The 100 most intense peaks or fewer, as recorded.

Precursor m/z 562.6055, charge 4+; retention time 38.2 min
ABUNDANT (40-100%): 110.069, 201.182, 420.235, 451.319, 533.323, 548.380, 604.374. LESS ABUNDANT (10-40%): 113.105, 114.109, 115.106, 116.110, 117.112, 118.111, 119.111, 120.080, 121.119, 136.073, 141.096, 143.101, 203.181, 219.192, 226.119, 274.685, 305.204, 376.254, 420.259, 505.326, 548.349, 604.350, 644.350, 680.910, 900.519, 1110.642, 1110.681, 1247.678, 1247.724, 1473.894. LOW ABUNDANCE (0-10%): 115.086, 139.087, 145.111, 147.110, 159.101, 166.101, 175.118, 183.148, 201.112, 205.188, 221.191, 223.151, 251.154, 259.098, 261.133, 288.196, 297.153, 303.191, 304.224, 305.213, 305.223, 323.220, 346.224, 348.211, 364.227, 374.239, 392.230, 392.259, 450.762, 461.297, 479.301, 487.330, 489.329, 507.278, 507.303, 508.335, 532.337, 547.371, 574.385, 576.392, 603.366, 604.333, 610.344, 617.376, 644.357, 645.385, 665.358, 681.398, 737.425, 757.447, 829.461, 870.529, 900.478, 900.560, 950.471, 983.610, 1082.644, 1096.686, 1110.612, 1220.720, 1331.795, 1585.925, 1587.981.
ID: (itraq8)-DIAPQAPIHILIIPK(itraq8) (confidence 0.50) or (itraq8)-DIAPQAPIHILLIPK(itraq8) (confidence 0.50)
The sequence fits with Ile and with Leu.
Precursor neutral mass: 2246.393 Da
Assignments, taking the likeliest candidate:
mz,ion
110.069,immonium H
113.105,tag reporter
114.109,tag reporter
115.106,tag reporter
116.110,tag reporter
117.112,tag reporter
118.111,tag reporter
119.111,tag reporter
121.119,tag reporter
226.119,internal PQ
274.685,y2++
305.213,whole tag
420.235,b1
451.319,y1
505.326,a2
533.323,b2
548.380,y2
604.350,b3
644.350,internal PQAPIH
680.910,b10++
829.461,b5
900.519,b6
1110.642,b8
1247.724,b9
1473.894,b11

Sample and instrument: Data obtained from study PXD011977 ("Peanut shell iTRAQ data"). Sample source (organism): Arachis hypogaea. Sample conditions: run type: fraction series; material: shell; extract: high-pH reversed-phase peptide fraction; itraq channels: mixed treatment conditions. Proteolysis: trypsin. Instrument: TripleTOF 5600.